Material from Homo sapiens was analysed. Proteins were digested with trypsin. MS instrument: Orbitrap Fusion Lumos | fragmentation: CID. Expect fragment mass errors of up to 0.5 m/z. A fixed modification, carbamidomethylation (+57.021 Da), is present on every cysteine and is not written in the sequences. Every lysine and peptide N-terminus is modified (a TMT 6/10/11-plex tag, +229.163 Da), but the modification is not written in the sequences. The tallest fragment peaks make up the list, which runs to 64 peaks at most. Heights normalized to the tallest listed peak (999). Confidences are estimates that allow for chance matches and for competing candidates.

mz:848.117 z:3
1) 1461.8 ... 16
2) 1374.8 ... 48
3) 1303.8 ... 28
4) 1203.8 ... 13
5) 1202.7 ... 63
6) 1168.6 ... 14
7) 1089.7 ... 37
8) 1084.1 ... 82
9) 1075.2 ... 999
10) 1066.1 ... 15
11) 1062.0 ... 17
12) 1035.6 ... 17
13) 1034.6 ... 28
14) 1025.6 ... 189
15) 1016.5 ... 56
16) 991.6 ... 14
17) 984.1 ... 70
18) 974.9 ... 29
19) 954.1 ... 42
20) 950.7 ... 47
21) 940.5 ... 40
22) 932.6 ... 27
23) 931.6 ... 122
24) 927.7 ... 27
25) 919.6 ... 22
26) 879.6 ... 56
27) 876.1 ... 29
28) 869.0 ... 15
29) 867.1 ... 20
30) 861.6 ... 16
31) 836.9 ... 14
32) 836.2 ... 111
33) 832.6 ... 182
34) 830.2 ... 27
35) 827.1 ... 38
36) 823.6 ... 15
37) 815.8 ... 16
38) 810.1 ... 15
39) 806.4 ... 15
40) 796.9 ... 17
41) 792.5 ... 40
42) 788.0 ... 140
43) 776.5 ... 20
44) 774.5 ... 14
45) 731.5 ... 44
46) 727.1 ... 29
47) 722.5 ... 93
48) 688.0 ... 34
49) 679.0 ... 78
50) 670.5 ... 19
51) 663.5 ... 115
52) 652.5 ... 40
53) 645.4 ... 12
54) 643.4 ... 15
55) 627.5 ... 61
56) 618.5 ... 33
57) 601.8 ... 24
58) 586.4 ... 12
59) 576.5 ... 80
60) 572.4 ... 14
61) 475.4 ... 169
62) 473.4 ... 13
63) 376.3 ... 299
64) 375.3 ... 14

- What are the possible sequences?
  ENITSDSLLTASMASESTVK (prob. 99%)

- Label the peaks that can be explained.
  [(376.3, "y1 +K"), (475.4, "y2 +V"), (576.5, "y3 +T"), (663.5, "y4 +S"), (792.5, "y5 +E"), (879.6, "y6 +S"), (950.7, "y7 +A"), (1089.7, "b8"), (1202.7, "b9 +L"), (1303.8, "b10 +T"), (652.5, "b10++"), (1374.8, "b11 +A"), (688.0, "b11++"), (1461.8, "b12 +S"), (731.5, "b12++"), (832.6, "b14++ +MA"), (940.5, "b16++ +SE"), (984.1, "b17++ +S"), (1034.6, "b18++ +T"), (919.6, "y16-H2O++"), (679.0, "b11-H2O++"), (722.5, "b12-H2O++"), (788.0, "b13-H2O++"), (867.1, "b15-H2O++"), (931.6, "b16-H2O++"), (1025.6, "b18-H2O++"), (1075.2, "b19-H2O++"), (1203.8, "b9 iso1")]

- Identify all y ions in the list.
  y1, y2, y3, y4, y5, y6 and y7.

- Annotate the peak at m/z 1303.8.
  The ion at m/z 1303.8 is b10, corresponding to the first 10 residues (ENITSDSLLT), charge 1+.